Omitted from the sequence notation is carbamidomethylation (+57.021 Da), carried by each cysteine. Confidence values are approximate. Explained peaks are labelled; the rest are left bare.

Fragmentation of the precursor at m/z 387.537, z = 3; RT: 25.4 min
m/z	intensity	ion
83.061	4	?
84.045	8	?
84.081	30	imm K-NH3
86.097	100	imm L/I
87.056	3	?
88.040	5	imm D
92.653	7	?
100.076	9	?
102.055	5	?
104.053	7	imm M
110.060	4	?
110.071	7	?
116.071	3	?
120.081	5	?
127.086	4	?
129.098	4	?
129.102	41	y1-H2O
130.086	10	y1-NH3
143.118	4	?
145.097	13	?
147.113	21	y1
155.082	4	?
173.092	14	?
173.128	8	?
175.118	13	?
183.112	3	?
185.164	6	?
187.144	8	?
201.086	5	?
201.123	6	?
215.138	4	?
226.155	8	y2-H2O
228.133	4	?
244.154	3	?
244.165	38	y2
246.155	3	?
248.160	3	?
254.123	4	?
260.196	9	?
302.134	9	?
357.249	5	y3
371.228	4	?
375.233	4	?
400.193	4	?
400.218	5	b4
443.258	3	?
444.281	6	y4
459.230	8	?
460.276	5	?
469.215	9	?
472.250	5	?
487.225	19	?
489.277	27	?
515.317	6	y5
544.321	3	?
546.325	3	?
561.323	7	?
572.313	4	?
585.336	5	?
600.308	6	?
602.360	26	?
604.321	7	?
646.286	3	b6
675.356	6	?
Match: VKGDMDASLPK - 0.99
Modifications: none | Molecular formula: C49H85N13O17S | Share of listed intensity explained: 46% | Backbone bonds with an ion: 6 of 10 | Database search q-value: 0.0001 | From protein: AHNAK nucleoprotein (AHNAK, A0A671VWS5) | Location: 1182-1192 | Organism: Sparus aurata
Likely also present: NRESLTAEIK (3+), giving y2 at 260.196; b3 at 400.193; y4 at 460.276; b4 at 487.225; y5 at 561.323; b5 at 600.308

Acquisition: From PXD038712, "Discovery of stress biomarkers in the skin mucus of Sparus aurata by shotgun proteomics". The sample was sourced from Sparus aurata. Conditions of this sample: material: skin mucus; treatment: hypoxia. Proteins were subjected to digestion with trypsin. Analysis was carried out on Q Exactive.